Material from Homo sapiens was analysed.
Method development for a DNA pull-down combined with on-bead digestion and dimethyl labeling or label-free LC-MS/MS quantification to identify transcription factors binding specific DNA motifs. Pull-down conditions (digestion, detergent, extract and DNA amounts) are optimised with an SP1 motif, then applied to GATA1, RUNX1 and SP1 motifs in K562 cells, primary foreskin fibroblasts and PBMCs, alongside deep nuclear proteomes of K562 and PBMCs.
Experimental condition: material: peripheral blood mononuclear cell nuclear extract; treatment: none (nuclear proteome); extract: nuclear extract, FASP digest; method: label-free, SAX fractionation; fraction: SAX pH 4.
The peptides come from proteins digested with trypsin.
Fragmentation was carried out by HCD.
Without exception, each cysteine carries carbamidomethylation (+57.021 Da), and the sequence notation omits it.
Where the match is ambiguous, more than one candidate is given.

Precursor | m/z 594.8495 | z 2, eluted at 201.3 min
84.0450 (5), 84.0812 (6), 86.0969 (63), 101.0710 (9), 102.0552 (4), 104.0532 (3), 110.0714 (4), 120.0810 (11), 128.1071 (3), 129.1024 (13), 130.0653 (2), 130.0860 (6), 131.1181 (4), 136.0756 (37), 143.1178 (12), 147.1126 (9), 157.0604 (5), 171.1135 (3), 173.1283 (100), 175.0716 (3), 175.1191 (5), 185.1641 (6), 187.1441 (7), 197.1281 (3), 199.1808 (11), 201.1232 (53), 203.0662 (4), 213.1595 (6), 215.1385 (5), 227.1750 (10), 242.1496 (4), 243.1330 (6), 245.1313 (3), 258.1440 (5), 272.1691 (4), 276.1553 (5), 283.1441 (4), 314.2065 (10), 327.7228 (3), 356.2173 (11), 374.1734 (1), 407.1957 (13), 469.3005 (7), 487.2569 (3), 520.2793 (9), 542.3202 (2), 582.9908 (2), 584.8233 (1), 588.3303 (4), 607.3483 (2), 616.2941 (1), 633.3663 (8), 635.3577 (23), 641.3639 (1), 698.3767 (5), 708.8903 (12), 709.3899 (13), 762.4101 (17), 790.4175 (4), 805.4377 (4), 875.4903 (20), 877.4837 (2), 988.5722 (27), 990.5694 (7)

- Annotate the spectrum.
  y1 +K: 147.11
y2 +E: 276.16
y3 +M: 407.20
y4 +L: 520.28
y5 +I: 633.37
y6 +E: 762.41
y7 +L: 875.49
y8 +I: 988.57
b2 +TV: 201.12
b3 +I: 314.21
y1-H2O: 129.10
y1-NH3: 130.09
y2-H2O: 258.14
a2: 173.13
int. VI-CO: 185.16
int. IL-CO: 199.18
int. VI: 213.16
int. LE-CO: 215.14
int. IL: 227.18
int. LE: 243.13
int. LM: 245.13
int. ILE: 356.22
int. LME: 374.17
int. ILEI: 469.30
int. EILM: 487.26
imm E-H2O: 84.05
imm K-NH3: 84.08
imm L/I: 86.10
imm E: 102.06
imm M: 104.05

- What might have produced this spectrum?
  {"TVILEILMEK": "high"}

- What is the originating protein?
  Serine-protein kinase ATM (ATM, Q13315), residues 2228 to 2237.

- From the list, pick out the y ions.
  y1, y2, y3, y4, y5, y6, y7 and y8.